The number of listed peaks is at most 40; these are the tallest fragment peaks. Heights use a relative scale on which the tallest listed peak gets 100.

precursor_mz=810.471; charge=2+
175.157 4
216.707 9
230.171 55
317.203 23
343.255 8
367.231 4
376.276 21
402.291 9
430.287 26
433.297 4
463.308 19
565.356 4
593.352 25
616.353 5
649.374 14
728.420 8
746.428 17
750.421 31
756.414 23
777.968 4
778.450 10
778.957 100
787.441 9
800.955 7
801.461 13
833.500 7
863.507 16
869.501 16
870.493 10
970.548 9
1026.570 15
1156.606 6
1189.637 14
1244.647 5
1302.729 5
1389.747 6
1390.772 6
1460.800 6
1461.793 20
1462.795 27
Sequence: [TMT6plex]-HSGYLWTIGK[TMT6plex]
Assignment confidence: highly likely
Mods: a TMT 6/10/11-plex tag on the N-terminus and a TMT 6/10/11-plex tag on K10 | Elemental formula: C71[13C]8H120N16[15N]2O18 | Monoisotopic mass: 1618.9237 Da | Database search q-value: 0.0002 | Protein match: Calcium-dependent secretion activator 1 (Cadps, Q62717) | Neutral mass: 1618.927 Da | Order taken from the database: S2-L5, W6-I8
Assignments: {"230.171": "tag ion", "376.276": "y(1)", "801.461": "precursor-H2O^2+", "787.441": "b(5)", "833.500": "y(5)", "1244.647": "b(9)", "433.297": "y(2)", "367.231": "b(1)"}
Probably co-isolated: [TMT6plex]-SIYYITGESK[TMT6plex]/2 at m/z 809.96, with b(2) 430.287, y(2) 463.308, b(3) 593.352, y(4) 649.374, y(5) 750.421, b(4) 756.414, y(6) 863.507, b(5) 869.501, b(6) 970.548, y(7) 1026.570, b(8) 1156.606, y(8) 1189.637

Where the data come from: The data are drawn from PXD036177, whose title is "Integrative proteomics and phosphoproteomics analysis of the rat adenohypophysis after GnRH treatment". The sample was taken from Rattus norvegicus. Experimental condition: material: adenohypophysis; multiplexed conditions: negative control and GnRH (gonadorelin) treated. The peptides come from proteins digested with trypsin. These are HCD spectra acquired on Q Exactive HF.